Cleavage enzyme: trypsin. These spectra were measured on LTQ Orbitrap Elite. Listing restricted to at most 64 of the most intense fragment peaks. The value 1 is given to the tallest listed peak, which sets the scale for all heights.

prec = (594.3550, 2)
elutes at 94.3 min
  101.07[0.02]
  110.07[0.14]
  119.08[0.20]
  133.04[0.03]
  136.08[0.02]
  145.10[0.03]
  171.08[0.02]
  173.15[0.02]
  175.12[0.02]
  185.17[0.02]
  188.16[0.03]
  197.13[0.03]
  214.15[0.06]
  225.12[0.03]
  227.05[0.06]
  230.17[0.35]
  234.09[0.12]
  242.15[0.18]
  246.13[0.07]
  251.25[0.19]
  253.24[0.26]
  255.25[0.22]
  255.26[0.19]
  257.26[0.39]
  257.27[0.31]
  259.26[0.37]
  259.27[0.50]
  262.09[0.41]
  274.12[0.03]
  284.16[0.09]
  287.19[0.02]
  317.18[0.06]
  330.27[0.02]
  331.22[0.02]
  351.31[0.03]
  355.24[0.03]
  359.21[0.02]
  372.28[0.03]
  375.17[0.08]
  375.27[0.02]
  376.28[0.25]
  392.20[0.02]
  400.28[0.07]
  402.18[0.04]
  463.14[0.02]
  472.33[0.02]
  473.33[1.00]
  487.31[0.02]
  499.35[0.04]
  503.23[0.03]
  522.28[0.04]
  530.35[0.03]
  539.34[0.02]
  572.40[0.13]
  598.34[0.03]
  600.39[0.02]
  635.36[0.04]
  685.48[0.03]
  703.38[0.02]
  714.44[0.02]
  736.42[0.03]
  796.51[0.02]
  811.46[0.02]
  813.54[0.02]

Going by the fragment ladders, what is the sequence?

The precursor is at m/z 594.3550, its charge is 2+, and its neutral mass is 1186.695 Da.

y series, read from the C-terminus, starting from water plus a proton (19.018):
y1 376.28: +357.26 = K(+229.16)
y2 473.33: +97.05 = P
y3 572.40: +99.07 = V
y4 685.48: +113.08 = L/I
y5 813.54: +128.06 = Q
Taking the last y ion from MH+ leaves 374.16 = a stretch of undetermined residues

Beginning at a proton (1.007), read the b ions from the N-terminus:
b2 262.09: +261.08 = a gap that fits C(+57.02) + T, or M(+15.99) + N (order open)
b3 375.17: +113.08 = L/I
b4 503.23: +128.06 = Q

Combined: {261.08}LQLVPK(+229.16). These steps give only the mass of each gap. Each L may be isoleucine.

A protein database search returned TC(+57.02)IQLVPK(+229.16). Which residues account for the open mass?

TC(+57.02) weighs 261.078, for the gap of 261.08.
Total: 1186.695 Da calculated, 1186.695 Da from the precursor.

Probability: 99%
Assignments:
- 101.07: imm(Q)
- 133.04: imm(C(cam))
- 230.17: cleaved tag
- 234.09: a2
- 262.09: b2
- 355.24: int. IQL
- 375.17: b3
- 376.28: y1
- 402.18: int. C(+57.02)IQ
- 473.33: y2
- 503.23: b4
- 572.40: y3
- 685.48: y4
- 796.51: y5-NH3
- 813.54: y5